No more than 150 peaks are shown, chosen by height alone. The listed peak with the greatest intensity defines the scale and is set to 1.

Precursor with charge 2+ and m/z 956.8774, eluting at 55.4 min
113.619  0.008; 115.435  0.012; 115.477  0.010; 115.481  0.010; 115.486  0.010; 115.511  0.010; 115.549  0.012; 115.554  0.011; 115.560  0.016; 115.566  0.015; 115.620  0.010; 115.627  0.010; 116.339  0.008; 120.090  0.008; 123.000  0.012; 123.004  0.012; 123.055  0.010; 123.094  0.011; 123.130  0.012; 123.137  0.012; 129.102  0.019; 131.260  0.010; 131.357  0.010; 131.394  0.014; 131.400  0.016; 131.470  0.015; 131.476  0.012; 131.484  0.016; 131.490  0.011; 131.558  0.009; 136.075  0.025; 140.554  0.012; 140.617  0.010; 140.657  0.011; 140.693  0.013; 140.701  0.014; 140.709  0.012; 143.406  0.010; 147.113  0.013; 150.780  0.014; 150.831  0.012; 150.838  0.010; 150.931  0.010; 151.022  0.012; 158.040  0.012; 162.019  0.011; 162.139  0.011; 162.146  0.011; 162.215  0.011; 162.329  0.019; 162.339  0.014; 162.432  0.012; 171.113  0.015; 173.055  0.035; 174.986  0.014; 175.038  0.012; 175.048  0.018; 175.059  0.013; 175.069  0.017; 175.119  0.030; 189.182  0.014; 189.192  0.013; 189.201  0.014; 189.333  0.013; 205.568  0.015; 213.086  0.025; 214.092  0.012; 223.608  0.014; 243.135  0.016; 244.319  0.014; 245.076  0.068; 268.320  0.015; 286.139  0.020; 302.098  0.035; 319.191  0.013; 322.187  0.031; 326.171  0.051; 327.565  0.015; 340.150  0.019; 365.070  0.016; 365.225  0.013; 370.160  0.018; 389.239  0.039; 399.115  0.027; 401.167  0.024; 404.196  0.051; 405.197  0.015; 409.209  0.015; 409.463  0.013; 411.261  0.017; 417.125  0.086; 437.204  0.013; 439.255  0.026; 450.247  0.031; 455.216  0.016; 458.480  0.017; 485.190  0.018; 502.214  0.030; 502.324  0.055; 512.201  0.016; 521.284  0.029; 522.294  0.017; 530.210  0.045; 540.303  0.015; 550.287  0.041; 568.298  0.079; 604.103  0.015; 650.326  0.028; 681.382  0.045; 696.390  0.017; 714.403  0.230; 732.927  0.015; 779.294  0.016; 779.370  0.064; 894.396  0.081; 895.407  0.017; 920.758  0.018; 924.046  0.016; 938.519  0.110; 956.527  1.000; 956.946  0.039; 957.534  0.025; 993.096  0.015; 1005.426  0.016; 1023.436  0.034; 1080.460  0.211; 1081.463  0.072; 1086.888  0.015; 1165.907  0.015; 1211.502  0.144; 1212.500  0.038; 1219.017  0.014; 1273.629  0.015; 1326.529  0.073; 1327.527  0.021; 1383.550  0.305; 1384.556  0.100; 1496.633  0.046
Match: GDEDLGDMGEDEEAQFR (99%)
Mods: none | Calculated mass: 1911.7429 Da | Cleavages seen: 15 of 16 | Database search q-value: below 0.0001 | Protein: EF-hand calcium-binding domain-containing protein 4B (CRACR2A, Q9BSW2) | Position in protein: 145-161 | Species: Homo sapiens | Observed mass: 1911.740 Da | Order not shown by the fragments: G1-D2
Fragment ions:
171.11,int LG
173.06,b2
175.12,y1
245.08,int DE
286.14,int DLG
302.10,b3
322.19,y2
399.12,b4-H2O
401.17,int DLGD
417.13,b4
450.25,y3
502.21,a5
512.20,b5-H2O
521.28,y4
530.21,b5
650.33,y5
779.37,y6
894.40,y7
895.41,y7+i
1005.43,y8-H2O
1023.44,y8
1080.46,y9
1081.46,y9+i
1211.50,y10
1212.50,y10+i
1326.53,y11
1327.53,y11+i
1383.55,y12
1384.56,y12+i
1496.63,y13

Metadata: The biological source of the sample is Homo sapiens. Sample conditions: strain: U2OS; material: cells; genotype: overexpression of TMEM55B-GFP; extract: GFP immunoprecipitation, gel bands. Protein digestion was performed with trypsin. Run on Orbitrap Fusion Lumos, fragmented with HCD.